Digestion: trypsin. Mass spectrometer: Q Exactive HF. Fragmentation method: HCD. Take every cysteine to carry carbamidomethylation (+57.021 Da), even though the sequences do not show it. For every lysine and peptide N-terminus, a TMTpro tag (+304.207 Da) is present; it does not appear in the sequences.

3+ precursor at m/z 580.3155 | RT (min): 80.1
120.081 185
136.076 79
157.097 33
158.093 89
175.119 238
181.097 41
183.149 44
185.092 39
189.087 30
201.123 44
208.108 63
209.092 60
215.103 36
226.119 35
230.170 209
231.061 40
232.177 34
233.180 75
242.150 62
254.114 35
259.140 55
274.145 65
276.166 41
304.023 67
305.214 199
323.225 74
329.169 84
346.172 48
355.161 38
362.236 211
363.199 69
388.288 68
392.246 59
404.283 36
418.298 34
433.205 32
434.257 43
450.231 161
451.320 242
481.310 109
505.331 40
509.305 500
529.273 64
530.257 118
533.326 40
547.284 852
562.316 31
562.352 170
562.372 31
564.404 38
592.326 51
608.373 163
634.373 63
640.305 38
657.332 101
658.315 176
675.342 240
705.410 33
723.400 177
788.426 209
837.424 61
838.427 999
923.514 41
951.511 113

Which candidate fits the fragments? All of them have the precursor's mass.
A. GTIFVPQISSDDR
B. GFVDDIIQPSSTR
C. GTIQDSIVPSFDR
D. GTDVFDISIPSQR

It is B, GFVDDIIQPSSTR.

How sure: 0.99
Peak assignments: 120.081 is imm. F; 157.097 is PS-CO internal; 158.093 is y1-NH3+; 175.119 is y1+; 185.092 is PS internal; 189.087 is ST internal; 215.103 is VD internal; 226.119 is QP internal; 231.061 is DD internal; 242.150 is IQ internal; 259.140 is y2-NH3+; 274.145 is y5++; 276.166 is y2+; 305.214 is cleaved tag; 329.169 is y6-H2O++; 346.172 is y3-NH3+; 362.236 is b1+; 363.199 is y3+; 433.205 is y4-NH3+; 450.231 is y4+; 481.310 is a2+; 509.305 is b2+; 529.273 is y5-H2O+; 530.257 is y5-NH3+; 547.284 is y5+; 608.373 is b3+; 657.332 is y6-H2O+; 658.315 is y6-NH3+; 675.342 is y6+; 723.400 is b4+; 788.426 is y7+; 838.427 is b5+; 923.514 is a6+; 951.511 is b6+